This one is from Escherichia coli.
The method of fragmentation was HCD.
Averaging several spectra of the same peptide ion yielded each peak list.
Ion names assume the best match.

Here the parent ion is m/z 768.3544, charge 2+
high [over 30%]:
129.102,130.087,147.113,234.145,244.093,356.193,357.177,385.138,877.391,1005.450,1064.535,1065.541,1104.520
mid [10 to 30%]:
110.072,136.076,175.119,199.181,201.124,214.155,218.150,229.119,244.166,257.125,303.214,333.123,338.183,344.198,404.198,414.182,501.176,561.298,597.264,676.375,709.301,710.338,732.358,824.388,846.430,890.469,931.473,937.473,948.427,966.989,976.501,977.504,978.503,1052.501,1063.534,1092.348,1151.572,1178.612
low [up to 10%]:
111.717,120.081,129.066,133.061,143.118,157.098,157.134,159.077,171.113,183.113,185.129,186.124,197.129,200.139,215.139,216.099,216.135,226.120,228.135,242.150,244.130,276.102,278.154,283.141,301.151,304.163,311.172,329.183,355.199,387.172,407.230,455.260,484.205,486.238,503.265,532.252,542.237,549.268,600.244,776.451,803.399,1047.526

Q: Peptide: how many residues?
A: Number of residues: 16.

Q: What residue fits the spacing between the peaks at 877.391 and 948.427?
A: Measured gap 71.036 versus residue mass 71.037: a match to alanine (A).

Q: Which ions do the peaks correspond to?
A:
147.113	y1 +K
278.154	y2 +M
549.268	y5 +GDV
709.301	y6 +C(+57.02)
877.391	y8 +PA
948.427	y9 +A
1005.450	y10 +G
1104.520	y11 +V
157.098	b2 +VG
244.130	b3 +S
301.151	b4 +G
130.087	y1-NH3
226.120	b3-H2O
283.141	b4-H2O
414.182	b5-H2O
129.102	a2
216.135	a3
228.135	VGA internal
276.102	SGM internal
333.123	GSGM internal
501.176	PAC(+57.02)GD internal
600.244	PAC(+57.02)GDV internal

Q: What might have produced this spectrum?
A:
- VGSGMVGAPAC(+57.02)GDVMK: 99%